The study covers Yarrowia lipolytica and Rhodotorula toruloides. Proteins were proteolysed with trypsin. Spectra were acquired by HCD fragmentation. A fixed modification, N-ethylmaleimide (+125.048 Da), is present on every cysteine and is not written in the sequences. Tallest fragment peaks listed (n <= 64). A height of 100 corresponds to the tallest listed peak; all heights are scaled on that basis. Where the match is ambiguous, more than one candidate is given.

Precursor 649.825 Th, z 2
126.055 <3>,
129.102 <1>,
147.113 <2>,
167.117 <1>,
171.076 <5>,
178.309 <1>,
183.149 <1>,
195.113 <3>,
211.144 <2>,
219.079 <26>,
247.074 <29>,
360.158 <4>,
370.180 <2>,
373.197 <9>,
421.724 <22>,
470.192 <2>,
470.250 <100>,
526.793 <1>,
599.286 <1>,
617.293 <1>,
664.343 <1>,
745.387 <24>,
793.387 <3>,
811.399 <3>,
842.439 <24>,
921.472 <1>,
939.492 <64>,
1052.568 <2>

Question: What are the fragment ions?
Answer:
y1: 147.113
y6: 745.387
y6++: 373.197
y7: 842.439
y7++: 421.724
y8: 939.492
y8++: 470.250
y9: 1052.568
y9++: 526.793
b2: 247.074
b3: 360.158
y1-H2O: 129.102
a2: 219.079
int(PP-CO): 167.117
int(LP-CO): 183.149
int(PP): 195.113
int(LP): 211.144
int(PPQFE): 599.286
int(PPPPQF): 664.343

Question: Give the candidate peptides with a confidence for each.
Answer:
1) DMLPPPPQFEK (confidence 99%)

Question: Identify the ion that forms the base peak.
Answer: m/z 470.250 is identified as y8++, representing the last 8 residues (PPPPQFEK), charge 2+.